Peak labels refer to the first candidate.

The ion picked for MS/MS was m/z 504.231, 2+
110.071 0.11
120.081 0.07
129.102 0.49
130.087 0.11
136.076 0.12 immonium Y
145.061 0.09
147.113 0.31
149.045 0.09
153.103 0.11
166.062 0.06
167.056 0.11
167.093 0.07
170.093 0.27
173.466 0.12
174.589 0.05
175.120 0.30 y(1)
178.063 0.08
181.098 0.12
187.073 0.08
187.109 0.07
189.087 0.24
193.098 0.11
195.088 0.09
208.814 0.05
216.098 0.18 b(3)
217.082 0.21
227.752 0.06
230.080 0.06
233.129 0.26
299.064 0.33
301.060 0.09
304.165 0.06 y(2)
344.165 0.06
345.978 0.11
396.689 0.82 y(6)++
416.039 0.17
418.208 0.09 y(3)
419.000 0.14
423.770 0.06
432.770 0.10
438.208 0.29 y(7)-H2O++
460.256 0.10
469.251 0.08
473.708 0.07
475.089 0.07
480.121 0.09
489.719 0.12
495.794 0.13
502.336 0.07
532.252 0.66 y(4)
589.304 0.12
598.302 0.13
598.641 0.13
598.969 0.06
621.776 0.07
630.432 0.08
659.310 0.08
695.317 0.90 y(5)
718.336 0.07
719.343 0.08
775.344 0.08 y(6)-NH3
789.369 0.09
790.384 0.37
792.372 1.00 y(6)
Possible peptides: {"GGTPYNNER": "99%"}
Calculated mass: 1006.4468 Da
Intensity explained: 41%
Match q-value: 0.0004
Protein: Cation-independent mannose-6-phosphate receptor (IGF2R, P11717)
Position in protein: 711-719
Residues the ladder does not order: G1-T3

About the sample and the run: The sample comes from Homo sapiens. Sample details: material: immortalized podocytes, streptavidin pulldown; treatment: BioID bait Cdc42; genotype: wild type. Protein cleavage by trypsin. The mass spectrometer used for acquisition was Orbitrap Fusion.